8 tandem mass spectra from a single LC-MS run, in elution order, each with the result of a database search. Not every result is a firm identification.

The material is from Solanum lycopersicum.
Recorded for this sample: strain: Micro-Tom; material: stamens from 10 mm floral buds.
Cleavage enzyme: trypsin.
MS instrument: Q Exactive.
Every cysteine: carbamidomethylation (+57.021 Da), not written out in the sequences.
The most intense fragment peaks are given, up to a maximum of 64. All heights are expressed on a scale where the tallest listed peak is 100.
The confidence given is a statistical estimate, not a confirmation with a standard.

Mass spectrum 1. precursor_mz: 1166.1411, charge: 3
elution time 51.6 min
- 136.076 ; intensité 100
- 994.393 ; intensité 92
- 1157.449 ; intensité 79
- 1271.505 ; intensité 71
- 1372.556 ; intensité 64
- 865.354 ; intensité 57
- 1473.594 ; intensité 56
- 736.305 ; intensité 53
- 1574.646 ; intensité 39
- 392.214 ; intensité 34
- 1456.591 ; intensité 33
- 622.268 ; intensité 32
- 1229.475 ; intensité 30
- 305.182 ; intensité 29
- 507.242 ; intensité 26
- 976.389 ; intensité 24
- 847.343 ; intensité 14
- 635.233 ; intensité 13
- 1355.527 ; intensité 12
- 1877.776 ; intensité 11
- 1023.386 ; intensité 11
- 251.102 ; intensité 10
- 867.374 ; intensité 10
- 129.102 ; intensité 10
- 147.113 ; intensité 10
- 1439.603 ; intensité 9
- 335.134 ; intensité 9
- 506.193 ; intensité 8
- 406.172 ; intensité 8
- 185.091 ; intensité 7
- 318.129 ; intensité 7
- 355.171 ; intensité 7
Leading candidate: TSYGNEEGGYGGGVGAYSSETTTNYEENDDSGTK
Reliability: 90%
Monoisotopic mass: 3495.3982 Da
Order not fixed by the main ion series: T1-G13, V14-A16, S18-E20, G32-T33
Marked peaks:
- 136.076 ; intensité 100 [immonium Y]
- 994.393 ; intensité 92 [y(9)]
- 1157.449 ; intensité 79 [y(10)]
- 1271.505 ; intensité 71 [y(11)]
- 1372.556 ; intensité 64 [y(12)]
- 865.354 ; intensité 57 [y(8)]
- 1473.594 ; intensité 56 [y(13)]
- 736.305 ; intensité 53 [y(7)]
- 1574.646 ; intensité 39 [y(14)]
- 392.214 ; intensité 34 [y(4)]
- 1456.591 ; intensité 33 [b(16)]
- 622.268 ; intensité 32 [y(6)]
- 1229.475 ; intensité 30 [b(13)]
- 305.182 ; intensité 29 [y(3)]
- 507.242 ; intensité 26 [y(5)]
- 976.389 ; intensité 24 [y(9)-H2O]
- 847.343 ; intensité 14 [y(8)-H2O]
- 635.233 ; intensité 13 [b(6)-NH3]
- 1355.527 ; intensité 12 [y(12)-NH3]
- 1877.776 ; intensité 11 [y(17)]
- 1023.386 ; intensité 11 [?]
- 251.102 ; intensité 10 [int SY]
- 867.374 ; intensité 10 [?]
- 129.102 ; intensité 10 [y(1)-H2O]
- 147.113 ; intensité 10 [y(1)]
- 1439.603 ; intensité 9 [?]
- 335.134 ; intensité 9 [int YGN]
- 506.193 ; intensité 8 [b(5)-NH3]
- 406.172 ; intensité 8 [?]
- 185.091 ; intensité 7 [?]
- 318.129 ; intensité 7 [int SET]
- 355.171 ; intensité 7 [?]

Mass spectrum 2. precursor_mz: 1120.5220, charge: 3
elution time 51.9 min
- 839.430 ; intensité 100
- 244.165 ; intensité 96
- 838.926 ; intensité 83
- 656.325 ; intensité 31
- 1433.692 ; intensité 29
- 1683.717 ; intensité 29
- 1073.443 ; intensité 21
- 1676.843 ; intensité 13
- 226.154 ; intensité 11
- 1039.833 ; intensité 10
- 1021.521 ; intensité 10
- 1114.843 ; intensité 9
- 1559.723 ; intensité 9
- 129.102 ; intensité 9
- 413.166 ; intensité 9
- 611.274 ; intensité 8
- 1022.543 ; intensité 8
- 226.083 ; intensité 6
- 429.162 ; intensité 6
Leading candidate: [Acetyl]-SNPSDESGKEPNLGNDPPKGEVNDALPAEDPK
Reliability: 60%
Marked peaks:
- 839.430 ; intensité 100 [y(16)^2 isotope]
- 244.165 ; intensité 96 [y(2)]
- 838.926 ; intensité 83 [y(16)^2]
- 656.325 ; intensité 31 [y(6)]
- 1433.692 ; intensité 29 [?]
- 1683.717 ; intensité 29 [b(16)]
- 1073.443 ; intensité 21 [b(10)]
- 1676.843 ; intensité 13 [y(16)]
- 226.154 ; intensité 11 [y(2)-H2O]
- 1039.833 ; intensité 10 [?]
- 1021.521 ; intensité 10 [?]
- 1114.843 ; intensité 9 [prec-NH3^3]
- 1559.723 ; intensité 9 [?]
- 129.102 ; intensité 9 [y(1)-H2O]
- 413.166 ; intensité 9 [int PAED]
- 611.274 ; intensité 8 [int PNLGND]
- 1022.543 ; intensité 8 [?]
- 226.083 ; intensité 6 [b(2)-H2O]
- 429.162 ; intensité 6 [int PSDE]

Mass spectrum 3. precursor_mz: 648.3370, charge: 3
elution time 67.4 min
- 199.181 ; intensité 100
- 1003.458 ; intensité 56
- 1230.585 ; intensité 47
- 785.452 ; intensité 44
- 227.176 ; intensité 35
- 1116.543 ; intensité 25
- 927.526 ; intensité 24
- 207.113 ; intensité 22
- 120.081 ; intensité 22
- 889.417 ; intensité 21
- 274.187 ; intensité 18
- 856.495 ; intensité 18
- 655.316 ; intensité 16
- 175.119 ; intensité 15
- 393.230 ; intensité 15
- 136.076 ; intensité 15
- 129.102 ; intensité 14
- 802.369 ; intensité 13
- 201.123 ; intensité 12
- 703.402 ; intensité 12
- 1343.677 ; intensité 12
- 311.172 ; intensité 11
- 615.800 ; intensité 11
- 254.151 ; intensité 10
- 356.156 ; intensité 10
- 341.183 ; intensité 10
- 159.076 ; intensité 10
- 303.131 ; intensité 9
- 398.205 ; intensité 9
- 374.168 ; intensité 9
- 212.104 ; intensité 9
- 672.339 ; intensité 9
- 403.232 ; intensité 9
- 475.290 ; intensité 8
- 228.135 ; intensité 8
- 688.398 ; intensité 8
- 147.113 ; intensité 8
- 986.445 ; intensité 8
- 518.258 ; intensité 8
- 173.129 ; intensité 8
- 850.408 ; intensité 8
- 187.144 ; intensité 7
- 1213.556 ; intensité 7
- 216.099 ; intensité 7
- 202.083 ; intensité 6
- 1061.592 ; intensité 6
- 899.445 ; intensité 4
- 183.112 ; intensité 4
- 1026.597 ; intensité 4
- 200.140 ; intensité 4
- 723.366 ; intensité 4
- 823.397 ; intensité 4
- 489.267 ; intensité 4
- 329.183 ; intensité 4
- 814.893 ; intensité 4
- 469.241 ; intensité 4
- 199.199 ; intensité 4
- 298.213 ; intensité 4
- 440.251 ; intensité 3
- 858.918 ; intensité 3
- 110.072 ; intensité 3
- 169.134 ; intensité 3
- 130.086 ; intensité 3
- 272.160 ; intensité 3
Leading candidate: LIASNTLNINSFHDEVR
Reliability: 99%
Monoisotopic mass: 1941.9908 Da
Order not fixed by the main ion series: S4-T6, S11-F12
Marked peaks:
- 199.181 ; intensité 100 [a(2)]
- 1003.458 ; intensité 56 [y(8)]
- 1230.585 ; intensité 47 [y(10)]
- 785.452 ; intensité 44 [?]
- 227.176 ; intensité 35 [b(2)]
- 1116.543 ; intensité 25 [y(9)]
- 927.526 ; intensité 24 [?]
- 207.113 ; intensité 22 [?]
- 120.081 ; intensité 22 [immonium F]
- 889.417 ; intensité 21 [y(7)]
- 274.187 ; intensité 18 [y(2)]
- 856.495 ; intensité 18 [?]
- 655.316 ; intensité 16 [y(5)]
- 175.119 ; intensité 15 [y(1)]
- 393.230 ; intensité 15 [?]
- 136.076 ; intensité 15 [?]
- 129.102 ; intensité 14 [?]
- 802.369 ; intensité 13 [?]
- 201.123 ; intensité 12 [?]
- 703.402 ; intensité 12 [?]
- 1343.677 ; intensité 12 [y(11)]
- 311.172 ; intensité 11 [int NTL-H2O]
- 615.800 ; intensité 11 [y(10)^2]
- 254.151 ; intensité 10 [int IAS-H2O]
- 356.156 ; intensité 10 [?]
- 341.183 ; intensité 10 [?]
- 159.076 ; intensité 10 [int AS]
- 303.131 ; intensité 9 [int SNT]
- 398.205 ; intensité 9 [?]
- 374.168 ; intensité 9 [int ASNT]
- 212.104 ; intensité 9 [?]
- 672.339 ; intensité 9 [y(11)^2]
- 403.232 ; intensité 9 [y(3)]
- 475.290 ; intensité 8 [?]
- 228.135 ; intensité 8 [int LN]
- 688.398 ; intensité 8 [?]
- 147.113 ; intensité 8 [?]
- 986.445 ; intensité 8 [?]
- 518.258 ; intensité 8 [y(4)]
- 173.129 ; intensité 8 [?]
- 850.408 ; intensité 8 [y(15)-NH3^2]
- 187.144 ; intensité 7 [?]
- 1213.556 ; intensité 7 [y(10)-NH3]
- 216.099 ; intensité 7 [int NT]
- 202.083 ; intensité 6 [int SN]
- 1061.592 ; intensité 6 [?]
- 899.445 ; intensité 4 [?]
- 183.112 ; intensité 4 [?]
- 1026.597 ; intensité 4 [?]
- 200.140 ; intensité 4 [int LN-CO]
- 723.366 ; intensité 4 [?]
- 823.397 ; intensité 4 [y(14)^2]
- 489.267 ; intensité 4 [?]
- 329.183 ; intensité 4 [int NTL]
- 814.893 ; intensité 4 [y(14)-NH3^2]
- 469.241 ; intensité 4 [?]
- 199.199 ; intensité 4 [?]
- 298.213 ; intensité 4 [b(3)]
- 440.251 ; intensité 3 [?]
- 858.918 ; intensité 3 [y(15)^2]
- 110.072 ; intensité 3 [immonium H]
- 169.134 ; intensité 3 [?]
- 130.086 ; intensité 3 [?]
- 272.160 ; intensité 3 [int IAS]

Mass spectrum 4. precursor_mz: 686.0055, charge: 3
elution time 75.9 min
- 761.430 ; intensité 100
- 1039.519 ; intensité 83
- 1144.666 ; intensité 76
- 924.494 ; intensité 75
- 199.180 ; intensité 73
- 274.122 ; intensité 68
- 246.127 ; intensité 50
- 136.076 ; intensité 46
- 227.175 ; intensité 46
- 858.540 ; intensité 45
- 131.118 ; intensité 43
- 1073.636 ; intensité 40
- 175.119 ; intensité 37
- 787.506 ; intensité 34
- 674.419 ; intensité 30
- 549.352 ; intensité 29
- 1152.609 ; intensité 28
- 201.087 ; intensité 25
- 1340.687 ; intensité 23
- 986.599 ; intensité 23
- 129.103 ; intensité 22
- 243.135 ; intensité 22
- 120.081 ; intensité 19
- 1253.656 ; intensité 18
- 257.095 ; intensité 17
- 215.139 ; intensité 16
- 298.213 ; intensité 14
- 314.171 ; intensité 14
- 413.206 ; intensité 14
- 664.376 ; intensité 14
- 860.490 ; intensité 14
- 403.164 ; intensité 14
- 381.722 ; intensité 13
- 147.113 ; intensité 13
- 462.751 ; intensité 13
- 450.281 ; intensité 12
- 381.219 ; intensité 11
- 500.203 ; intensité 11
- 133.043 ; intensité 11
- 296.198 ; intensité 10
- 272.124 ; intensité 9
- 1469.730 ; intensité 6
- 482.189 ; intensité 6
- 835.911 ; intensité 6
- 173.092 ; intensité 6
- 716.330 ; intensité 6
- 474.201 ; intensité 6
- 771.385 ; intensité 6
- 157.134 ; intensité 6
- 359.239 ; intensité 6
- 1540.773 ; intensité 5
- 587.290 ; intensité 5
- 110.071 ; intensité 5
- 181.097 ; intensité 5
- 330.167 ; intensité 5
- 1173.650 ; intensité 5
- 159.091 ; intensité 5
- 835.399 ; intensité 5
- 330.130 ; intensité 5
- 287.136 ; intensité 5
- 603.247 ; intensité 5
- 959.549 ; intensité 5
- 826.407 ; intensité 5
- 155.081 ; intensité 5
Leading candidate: ICIEAESTIDYPDVFKR
Reliability: 99%
Monoisotopic mass: 2054.9983 Da
Order not fixed by the main ion series: I1-C2, F15-K16
Marked peaks:
- 761.430 ; intensité 100 [y(6)]
- 1039.519 ; intensité 83 [y(8)]
- 1144.666 ; intensité 76 [?]
- 924.494 ; intensité 75 [y(7)]
- 199.180 ; intensité 73 [?]
- 274.122 ; intensité 68 [b(2)]
- 246.127 ; intensité 50 [a(2)]
- 136.076 ; intensité 46 [immonium Y]
- 227.175 ; intensité 46 [?]
- 858.540 ; intensité 45 [?]
- 131.118 ; intensité 43 [?]
- 1073.636 ; intensité 40 [?]
- 175.119 ; intensité 37 [y(1)]
- 787.506 ; intensité 34 [?]
- 674.419 ; intensité 30 [?]
- 549.352 ; intensité 29 [y(4)]
- 1152.609 ; intensité 28 [y(9)]
- 201.087 ; intensité 25 [int EA]
- 1340.687 ; intensité 23 [y(11)]
- 986.599 ; intensité 23 [?]
- 129.103 ; intensité 22 [?]
- 243.135 ; intensité 22 [int IE]
- 120.081 ; intensité 19 [immonium F]
- 1253.656 ; intensité 18 [y(10)]
- 257.095 ; intensité 17 [?]
- 215.139 ; intensité 16 [int TI]
- 298.213 ; intensité 14 [?]
- 314.171 ; intensité 14 [int IEA]
- 413.206 ; intensité 14 [?]
- 664.376 ; intensité 14 [y(5)]
- 860.490 ; intensité 14 [?]
- 403.164 ; intensité 14 [int CIE]
- 381.722 ; intensité 13 [?]
- 147.113 ; intensité 13 [?]
- 462.751 ; intensité 13 [y(7)^2]
- 450.281 ; intensité 12 [y(3)]
- 381.219 ; intensité 11 [y(6)^2]
- 500.203 ; intensité 11 [?]
- 133.043 ; intensité 11 [immonium C(cam)]
- 296.198 ; intensité 10 [?]
- 272.124 ; intensité 9 [?]
- 1469.730 ; intensité 6 [y(12)]
- 482.189 ; intensité 6 [?]
- 835.911 ; intensité 6 [?]
- 173.092 ; intensité 6 [int EA-CO]
- 716.330 ; intensité 6 [b(6)]
- 474.201 ; intensité 6 [int CIEA]
- 771.385 ; intensité 6 [?]
- 157.134 ; intensité 6 [?]
- 359.239 ; intensité 6 [?]
- 1540.773 ; intensité 5 [y(13)]
- 587.290 ; intensité 5 [b(5)]
- 110.071 ; intensité 5 [?]
- 181.097 ; intensité 5 [?]
- 330.167 ; intensité 5 [int TID]
- 1173.650 ; intensité 5 [?]
- 159.091 ; intensité 5 [?]
- 835.399 ; intensité 5 [y(14)^2]
- 330.130 ; intensité 5 [int EAE]
- 287.136 ; intensité 5 [?]
- 603.247 ; intensité 5 [?]
- 959.549 ; intensité 5 [?]
- 826.407 ; intensité 5 [y(14)-H2O^2]
- 155.081 ; intensité 5 [?]

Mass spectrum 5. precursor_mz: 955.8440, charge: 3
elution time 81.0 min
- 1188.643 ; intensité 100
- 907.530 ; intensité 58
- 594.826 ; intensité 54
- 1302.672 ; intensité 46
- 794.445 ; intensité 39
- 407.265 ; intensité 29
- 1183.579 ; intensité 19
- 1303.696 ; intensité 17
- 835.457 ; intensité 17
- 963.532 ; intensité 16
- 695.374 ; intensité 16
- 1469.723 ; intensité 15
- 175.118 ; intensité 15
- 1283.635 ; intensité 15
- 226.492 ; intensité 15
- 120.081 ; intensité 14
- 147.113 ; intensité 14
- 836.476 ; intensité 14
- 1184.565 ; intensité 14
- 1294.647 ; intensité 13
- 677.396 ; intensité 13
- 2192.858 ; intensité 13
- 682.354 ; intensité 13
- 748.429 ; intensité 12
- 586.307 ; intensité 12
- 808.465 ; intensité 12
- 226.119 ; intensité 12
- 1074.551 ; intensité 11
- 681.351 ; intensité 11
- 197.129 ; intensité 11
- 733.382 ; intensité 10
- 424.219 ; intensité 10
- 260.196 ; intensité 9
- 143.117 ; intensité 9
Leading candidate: VPPQTSAIITNDGVGINPQQSAGNVFLK
Reliability: 99%
Monoisotopic mass: 2864.5032 Da
Order not fixed by the main ion series: V1-P2, P3-A7, T10-G13, V14-I16, P18-Q19, G23-V25
Marked peaks:
- 1188.643 ; intensité 100 [y(11)]
- 907.530 ; intensité 58 [b(9)]
- 594.826 ; intensité 54 [y(11)^2]
- 1302.672 ; intensité 46 [y(12)]
- 794.445 ; intensité 39 [b(8)]
- 407.265 ; intensité 29 [y(3)]
- 1183.579 ; intensité 19 [?]
- 1303.696 ; intensité 17 [?]
- 835.457 ; intensité 17 [y(8)]
- 963.532 ; intensité 16 [y(9)]
- 695.374 ; intensité 16 [?]
- 1469.723 ; intensité 15 [?]
- 175.118 ; intensité 15 [?]
- 1283.635 ; intensité 15 [?]
- 226.492 ; intensité 15 [?]
- 120.081 ; intensité 14 [immonium F]
- 147.113 ; intensité 14 [y(1)]
- 836.476 ; intensité 14 [?]
- 1184.565 ; intensité 14 [?]
- 1294.647 ; intensité 13 [b(13)]
- 677.396 ; intensité 13 [y(6)]
- 2192.858 ; intensité 13 [?]
- 682.354 ; intensité 13 [?]
- 748.429 ; intensité 12 [y(7)]
- 586.307 ; intensité 12 [y(11)-NH3^2]
- 808.465 ; intensité 12 [?]
- 226.119 ; intensité 12 [int PQ]
- 1074.551 ; intensité 11 [y(10)-NH3]
- 681.351 ; intensité 11 [b(7)]
- 197.129 ; intensité 11 [b(2)]
- 733.382 ; intensité 10 [?]
- 424.219 ; intensité 10 [int PPQT]
- 260.196 ; intensité 9 [y(2)]
- 143.117 ; intensité 9 [?]

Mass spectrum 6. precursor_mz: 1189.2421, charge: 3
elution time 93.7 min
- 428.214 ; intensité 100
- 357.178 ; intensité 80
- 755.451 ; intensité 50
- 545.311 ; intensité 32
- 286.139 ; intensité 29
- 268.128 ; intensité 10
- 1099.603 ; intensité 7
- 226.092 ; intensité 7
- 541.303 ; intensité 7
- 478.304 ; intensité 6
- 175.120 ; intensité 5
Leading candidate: [Acetyl]-ATAAAIPTTTVQSFENDM[Oxidation]ATDGGSAASSVPLPAVMK
Reliability: 60%
Marked peaks:
- 428.214 ; intensité 100 [b(5)]
- 357.178 ; intensité 80 [b(4)]
- 755.451 ; intensité 50 [y(7)]
- 545.311 ; intensité 32 [y(5)]
- 286.139 ; intensité 29 [b(3)]
- 268.128 ; intensité 10 [b(3)-H2O]
- 1099.603 ; intensité 7 [?]
- 226.092 ; intensité 7 [?]
- 541.303 ; intensité 7 [b(6)]
- 478.304 ; intensité 6 [int PLPAV]
- 175.120 ; intensité 5 [?]

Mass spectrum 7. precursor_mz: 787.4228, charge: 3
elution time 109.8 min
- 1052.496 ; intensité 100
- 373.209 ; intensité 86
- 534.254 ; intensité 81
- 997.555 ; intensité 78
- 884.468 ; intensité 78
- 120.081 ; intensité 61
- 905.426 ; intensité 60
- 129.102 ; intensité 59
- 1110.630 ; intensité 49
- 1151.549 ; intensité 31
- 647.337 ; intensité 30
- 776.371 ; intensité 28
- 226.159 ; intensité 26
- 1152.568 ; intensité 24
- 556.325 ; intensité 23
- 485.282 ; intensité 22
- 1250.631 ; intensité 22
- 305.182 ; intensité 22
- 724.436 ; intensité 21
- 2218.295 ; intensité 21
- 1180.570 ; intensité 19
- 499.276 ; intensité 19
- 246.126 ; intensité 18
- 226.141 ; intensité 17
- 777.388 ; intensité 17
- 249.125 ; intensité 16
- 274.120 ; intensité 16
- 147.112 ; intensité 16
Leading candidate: SWLKPTGNLLVVFEEIGGDASK
Reliability: 99%
Monoisotopic mass: 2359.2424 Da
Order not fixed by the main ion series: S1-W2, L3-N8, G17-D19, A20-S21
Marked peaks:
- 1052.496 ; intensité 100 [y(10)]
- 373.209 ; intensité 86 [?]
- 534.254 ; intensité 81 [y(6)]
- 997.555 ; intensité 78 [b(9)]
- 884.468 ; intensité 78 [b(8)]
- 120.081 ; intensité 61 [immonium F]
- 905.426 ; intensité 60 [y(9)]
- 129.102 ; intensité 59 [y(1)-H2O]
- 1110.630 ; intensité 49 [b(10)]
- 1151.549 ; intensité 31 [y(11)]
- 647.337 ; intensité 30 [y(7)]
- 776.371 ; intensité 28 [y(8)]
- 226.159 ; intensité 26 [?]
- 1152.568 ; intensité 24 [?]
- 556.325 ; intensité 23 [?]
- 485.282 ; intensité 22 [?]
- 1250.631 ; intensité 22 [y(12)]
- 305.182 ; intensité 22 [y(3)]
- 724.436 ; intensité 21 [?]
- 2218.295 ; intensité 21 [?]
- 1180.570 ; intensité 19 [?]
- 499.276 ; intensité 19 [b(9)^2]
- 246.126 ; intensité 18 [a(2)]
- 226.141 ; intensité 17 [?]
- 777.388 ; intensité 17 [?]
- 249.125 ; intensité 16 [?]
- 274.120 ; intensité 16 [b(2)]
- 147.112 ; intensité 16 [y(1)]

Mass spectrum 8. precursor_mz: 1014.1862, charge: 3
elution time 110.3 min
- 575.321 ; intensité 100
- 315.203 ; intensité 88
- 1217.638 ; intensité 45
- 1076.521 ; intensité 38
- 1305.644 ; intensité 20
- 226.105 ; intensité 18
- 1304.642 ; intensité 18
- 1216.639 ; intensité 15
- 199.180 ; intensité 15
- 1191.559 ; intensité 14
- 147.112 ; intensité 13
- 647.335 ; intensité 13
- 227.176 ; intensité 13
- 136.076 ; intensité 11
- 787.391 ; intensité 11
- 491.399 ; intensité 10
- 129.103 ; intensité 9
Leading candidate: LIYTSSPSVVFDGVTGILDGDESLPYPAK
Reliability: 90%
Monoisotopic mass: 3039.5328 Da
Order not fixed by the main ion series: Y3-I17, G20-L24, P25-Y26, P27-A28
Marked peaks:
- 575.321 ; intensité 100 [y(5)]
- 315.203 ; intensité 88 [y(3)]
- 1217.638 ; intensité 45 [?]
- 1076.521 ; intensité 38 [y(10)]
- 1305.644 ; intensité 20 [y(12) isotope]
- 226.105 ; intensité 18 [?]
- 1304.642 ; intensité 18 [y(12)]
- 1216.639 ; intensité 15 [?]
- 199.180 ; intensité 15 [a(2)]
- 1191.559 ; intensité 14 [y(11)]
- 147.112 ; intensité 13 [y(1)]
- 647.335 ; intensité 13 [b(6)-H2O]
- 227.176 ; intensité 13 [b(2)]
- 136.076 ; intensité 11 [immonium Y]
- 787.391 ; intensité 11 [?]
- 491.399 ; intensité 10 [?]
- 129.103 ; intensité 9 [y(1)-H2O]